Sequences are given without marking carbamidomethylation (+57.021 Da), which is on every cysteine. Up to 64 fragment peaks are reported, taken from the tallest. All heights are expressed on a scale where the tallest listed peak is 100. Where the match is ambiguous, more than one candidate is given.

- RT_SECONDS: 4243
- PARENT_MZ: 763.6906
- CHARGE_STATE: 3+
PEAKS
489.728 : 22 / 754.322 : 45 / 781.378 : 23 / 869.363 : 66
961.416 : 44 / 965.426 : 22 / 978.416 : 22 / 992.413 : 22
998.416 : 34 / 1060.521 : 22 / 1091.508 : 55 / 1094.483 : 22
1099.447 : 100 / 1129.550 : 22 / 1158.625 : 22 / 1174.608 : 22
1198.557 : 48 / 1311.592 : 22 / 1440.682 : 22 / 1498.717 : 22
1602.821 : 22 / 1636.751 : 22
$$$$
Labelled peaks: y6 754.32, y7 869.36, y8 998.42, y9 1099.45, y11 1311.59, b8 978.42, b9 1091.51, b14 1636.75, y16-H2O(2+) 965.43, b8-NH3 961.42
Proposed peptide: NNIDQMVYIVTEDTDDFTR - very likely
Mods: none | Chemical formula: C97H149N25O37S | Calculated monoisotopic mass: 2288.0267 Da | Error: +10.2 ppm | Bond coverage: 7 of 18 | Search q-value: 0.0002 | Species: Mus musculus | Measured neutral mass: 2288.050 Da

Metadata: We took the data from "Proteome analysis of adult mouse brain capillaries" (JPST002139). Species of origin: Mus musculus. Sample conditions: time: adult. Peptides were generated by digestion with trypsin. Measurements were performed with TripleTOF 5600 as the instrument.